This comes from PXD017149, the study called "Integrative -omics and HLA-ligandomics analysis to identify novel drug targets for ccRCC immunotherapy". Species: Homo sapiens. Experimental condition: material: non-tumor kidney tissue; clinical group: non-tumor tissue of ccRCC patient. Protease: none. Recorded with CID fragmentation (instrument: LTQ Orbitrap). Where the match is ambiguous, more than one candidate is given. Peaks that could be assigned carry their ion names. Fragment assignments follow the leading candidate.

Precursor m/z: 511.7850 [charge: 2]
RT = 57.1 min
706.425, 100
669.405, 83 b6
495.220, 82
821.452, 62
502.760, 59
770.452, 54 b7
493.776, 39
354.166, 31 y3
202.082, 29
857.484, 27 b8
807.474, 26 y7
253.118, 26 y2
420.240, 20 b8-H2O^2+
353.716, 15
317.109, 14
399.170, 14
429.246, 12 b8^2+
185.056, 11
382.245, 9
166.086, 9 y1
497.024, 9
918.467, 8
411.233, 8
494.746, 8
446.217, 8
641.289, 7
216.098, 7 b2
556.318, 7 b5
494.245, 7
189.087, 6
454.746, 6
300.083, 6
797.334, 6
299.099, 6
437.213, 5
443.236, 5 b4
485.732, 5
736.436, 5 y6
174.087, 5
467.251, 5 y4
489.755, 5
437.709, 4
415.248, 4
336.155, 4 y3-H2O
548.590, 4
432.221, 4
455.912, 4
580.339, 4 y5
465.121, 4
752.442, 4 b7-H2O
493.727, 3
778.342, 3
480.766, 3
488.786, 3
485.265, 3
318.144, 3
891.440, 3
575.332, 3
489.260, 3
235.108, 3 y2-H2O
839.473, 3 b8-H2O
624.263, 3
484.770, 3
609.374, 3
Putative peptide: SQARLLTSF
Estimated confidence: very strong
Close rivals: none
Modifications: none | Calculated monoisotopic mass: 1021.5556 Da | Precursor error: -0.2 ppm | Intensity explained: 36% | Protein: Amino acid transporter heavy chain SLC3A2 (SLC3A2, P08195) | Location: 436-444 | Neutral mass: 1021.555 Da
Looks chimeric with: NSDPNLHLL (2+, m/z 511.77): b2 202.082, b3 317.109, y3 382.245, y5 609.374, b6 641.289, y6 706.425, y7 821.452